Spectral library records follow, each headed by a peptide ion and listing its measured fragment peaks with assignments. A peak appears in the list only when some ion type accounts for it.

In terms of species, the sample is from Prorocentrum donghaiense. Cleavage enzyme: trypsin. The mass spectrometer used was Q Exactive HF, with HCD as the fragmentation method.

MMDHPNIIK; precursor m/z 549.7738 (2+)
104.053 60 immonium M
110.071 68 immonium H
129.102 87 y_1-18
130.086 68 y_1-17
147.113 88 y_1
212.103 23 internal PN
225.098 16 internal DH-28
228.134 12 internal NI
235.093 35 a_2
244.165 100 y_4^2
253.093 25 internal DH
260.196 25 y_2
263.088 9 b_2
325.187 38 internal PNI
384.131 9 internal MDH
438.270 10 internal PNII
487.180 20 a_4
515.172 25 b_4
584.375 55 y_5
721.436 12 y_6
726.268 30 b_6
811.360 26 a_7
836.465 16 y_7
839.352 38 b_7
967.504 10 y_8
Certainty: 99%